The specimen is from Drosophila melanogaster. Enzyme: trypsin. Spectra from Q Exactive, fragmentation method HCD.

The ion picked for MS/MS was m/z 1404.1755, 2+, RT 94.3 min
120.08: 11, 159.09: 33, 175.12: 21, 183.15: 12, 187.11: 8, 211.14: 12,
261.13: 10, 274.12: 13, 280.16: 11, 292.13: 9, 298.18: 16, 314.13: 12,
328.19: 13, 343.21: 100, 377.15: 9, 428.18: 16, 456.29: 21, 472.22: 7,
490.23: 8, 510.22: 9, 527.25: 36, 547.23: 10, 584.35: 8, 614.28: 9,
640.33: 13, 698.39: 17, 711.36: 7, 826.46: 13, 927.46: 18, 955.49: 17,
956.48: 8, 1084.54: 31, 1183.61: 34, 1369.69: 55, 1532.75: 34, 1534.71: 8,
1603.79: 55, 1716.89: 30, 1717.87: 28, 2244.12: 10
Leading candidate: GFSWSPTDNVIAYWVEEQNQIPAR
Posterior probability: 99%
Modifications: none | Formula: C128H183N33O39 | Calculated monoisotopic mass: 2806.3351 Da | Backbone bonds with an ion: 13 of 23 | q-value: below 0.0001 | Protein: Eukaryotic translation initiation factor 3 subunit B (eIF3b, Q0E940) | Residues: 341-364 | Species: Drosophila melanogaster | Order not fixed by the main ion series: G1-S3, W4-I11, P22-A23
Marked peaks:
- 120.08: Imm-F
- 159.09: Imm-W
- 175.12: y1
- 183.15: int IP-CO
- 211.14: int IP
- 274.12: b3-H2O
- 292.13: b3
- 314.13: int PTD
- 343.21: y3
- 428.18: int PTDN
- 456.29: y4
- 472.22: int WSPT
- 527.25: int PTDNV
- 547.23: b5-H2O
- 584.35: y5
- 640.33: int PTDNVI
- 698.39: y6
- 826.46: y7
- 955.49: y8
- 956.48: y16-H2O²⁺
- 1084.54: y9
- 1183.61: y10
- 1369.69: y11
- 1532.75: y12
- 1603.79: y13